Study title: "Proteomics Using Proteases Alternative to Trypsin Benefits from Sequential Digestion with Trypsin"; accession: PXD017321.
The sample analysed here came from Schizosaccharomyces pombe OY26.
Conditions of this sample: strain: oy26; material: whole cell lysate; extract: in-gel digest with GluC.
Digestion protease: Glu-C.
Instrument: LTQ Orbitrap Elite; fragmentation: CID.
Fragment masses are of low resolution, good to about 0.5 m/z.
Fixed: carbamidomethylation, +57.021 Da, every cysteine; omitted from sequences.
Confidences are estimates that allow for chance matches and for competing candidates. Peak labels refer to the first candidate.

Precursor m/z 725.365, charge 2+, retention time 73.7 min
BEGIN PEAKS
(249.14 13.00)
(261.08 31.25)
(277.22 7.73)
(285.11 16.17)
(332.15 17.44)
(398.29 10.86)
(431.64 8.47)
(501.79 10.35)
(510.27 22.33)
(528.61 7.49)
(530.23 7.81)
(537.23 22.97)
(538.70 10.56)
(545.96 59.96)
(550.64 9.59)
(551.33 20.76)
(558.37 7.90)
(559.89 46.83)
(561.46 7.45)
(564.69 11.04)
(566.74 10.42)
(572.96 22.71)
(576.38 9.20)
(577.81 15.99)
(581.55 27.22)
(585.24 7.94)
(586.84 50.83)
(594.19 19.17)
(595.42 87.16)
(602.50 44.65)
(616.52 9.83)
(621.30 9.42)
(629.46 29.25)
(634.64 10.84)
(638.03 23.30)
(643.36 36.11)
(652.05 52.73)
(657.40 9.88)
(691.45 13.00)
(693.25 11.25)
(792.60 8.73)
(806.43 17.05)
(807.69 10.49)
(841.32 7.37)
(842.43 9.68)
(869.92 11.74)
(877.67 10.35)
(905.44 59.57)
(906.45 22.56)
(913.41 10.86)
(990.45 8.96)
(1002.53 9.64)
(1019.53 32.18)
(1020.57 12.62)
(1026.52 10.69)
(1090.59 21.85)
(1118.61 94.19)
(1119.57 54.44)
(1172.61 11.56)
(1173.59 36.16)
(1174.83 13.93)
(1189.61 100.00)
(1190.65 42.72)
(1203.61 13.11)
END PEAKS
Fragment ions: 261.08 -> y2 +LE, 332.15 -> y3 +A, 1173.59 -> y11, 277.22 -> b2 +LY, 576.38 -> b5 +GKN, 691.45 -> b6 +D, 806.43 -> b7 +D, 905.44 -> b8 +V, 1019.53 -> b9 +N, 510.27 -> b9++, 1118.61 -> b10 +V, 559.89 -> b10++, 1189.61 -> b11 +A, 595.42 -> b11++, 652.05 -> b12++ +L, 558.37 -> b5-H2O, 1002.53 -> b9-NH3, 1172.61 -> b11-NH3, 249.14 -> a2, 1090.59 -> a10, 906.45 -> b8 isotope, 1020.57 -> b9 isotope, 1119.57 -> b10 isotope, 1190.65 -> b11 isotope
Possible identities: {"LYGKNDDVNVALE": "99%"}
Mods: none
Monoisotopic mass: 1448.7147 Da
Bonds covered: 9 of 12
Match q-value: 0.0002
Species: Schizosaccharomyces pombe
Precursor neutral mass: 1448.715 Da
Residues the ladder does not order: L1-Y2, G3-N5